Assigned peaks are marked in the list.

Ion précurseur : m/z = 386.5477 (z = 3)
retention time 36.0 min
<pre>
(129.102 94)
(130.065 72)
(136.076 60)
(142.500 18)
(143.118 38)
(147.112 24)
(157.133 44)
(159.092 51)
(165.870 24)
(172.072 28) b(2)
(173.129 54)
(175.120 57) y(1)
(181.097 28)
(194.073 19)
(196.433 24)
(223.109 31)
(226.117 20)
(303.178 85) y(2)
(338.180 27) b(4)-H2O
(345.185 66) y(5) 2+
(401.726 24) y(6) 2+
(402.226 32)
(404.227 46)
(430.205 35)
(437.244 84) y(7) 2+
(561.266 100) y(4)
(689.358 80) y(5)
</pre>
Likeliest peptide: NGLALKEEQR (confident, 99%)
Elemental formula: C48H84N16O17
Precursor error: +1.1 ppm
Bond coverage: 7 of 9
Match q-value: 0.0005
Protein: DNA-binding protein Ikaros (Ikzf1, Q03267)
Observed mass: 1156.621 Da
Order not fixed by the main ion series: N1-G2

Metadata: Species: Mus musculus. Protease: trypsin. Run on Orbitrap Exploris 480, fragmented with HCD.